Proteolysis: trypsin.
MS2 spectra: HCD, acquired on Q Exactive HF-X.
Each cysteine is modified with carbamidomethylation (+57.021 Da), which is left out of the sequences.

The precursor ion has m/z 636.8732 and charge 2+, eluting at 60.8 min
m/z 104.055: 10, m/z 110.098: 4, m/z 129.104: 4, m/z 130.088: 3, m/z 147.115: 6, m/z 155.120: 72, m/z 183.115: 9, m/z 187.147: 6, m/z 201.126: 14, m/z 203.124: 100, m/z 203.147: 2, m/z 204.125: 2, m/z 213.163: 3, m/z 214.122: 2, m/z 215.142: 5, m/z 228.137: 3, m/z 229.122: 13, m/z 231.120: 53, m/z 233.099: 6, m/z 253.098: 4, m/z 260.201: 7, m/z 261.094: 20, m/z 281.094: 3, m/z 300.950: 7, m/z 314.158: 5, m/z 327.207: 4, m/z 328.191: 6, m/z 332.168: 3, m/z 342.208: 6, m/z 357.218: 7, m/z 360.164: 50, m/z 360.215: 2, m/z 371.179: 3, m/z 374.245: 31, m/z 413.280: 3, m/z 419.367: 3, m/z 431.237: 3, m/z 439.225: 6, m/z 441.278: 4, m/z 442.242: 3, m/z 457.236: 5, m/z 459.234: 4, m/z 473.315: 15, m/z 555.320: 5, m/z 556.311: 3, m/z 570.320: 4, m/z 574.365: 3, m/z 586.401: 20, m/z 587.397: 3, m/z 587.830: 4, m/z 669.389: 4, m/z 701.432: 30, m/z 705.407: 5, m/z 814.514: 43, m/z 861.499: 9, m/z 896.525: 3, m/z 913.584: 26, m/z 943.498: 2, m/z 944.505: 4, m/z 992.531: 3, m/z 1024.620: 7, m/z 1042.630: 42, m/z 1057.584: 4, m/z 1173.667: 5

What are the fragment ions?
y1 (147.12) | y2 (260.20) | y3 (374.25) | y4 (473.32) | y5 (586.40) | y6 (701.43) | y7 (814.51) | y8 (913.58) | y9 (1042.63) | y10 (1173.67) | b2 (231.12) | b3 (360.16) | b4 (459.23) | y1-18 (129.10) | y1-17 (130.09) | y3-17 (357.22) | y9-18 (1024.62) | a2 (203.12) | a3 (332.17) | a4 (431.24) | int. EV-28 (201.13) | int. VL (213.16) | int. VN (214.12) | int. NL (228.14) | int. EV (229.12) | int. ME-28 (233.10) | int. ME (261.09) | int. LVN (327.21) | int. VLD (328.19) | int. EVL (342.21) | int. VLDL (441.28) | int. EVLD (457.24) | imm. M (104.06)

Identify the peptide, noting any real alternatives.
VMEVLDLVNLK (prob. 0.99)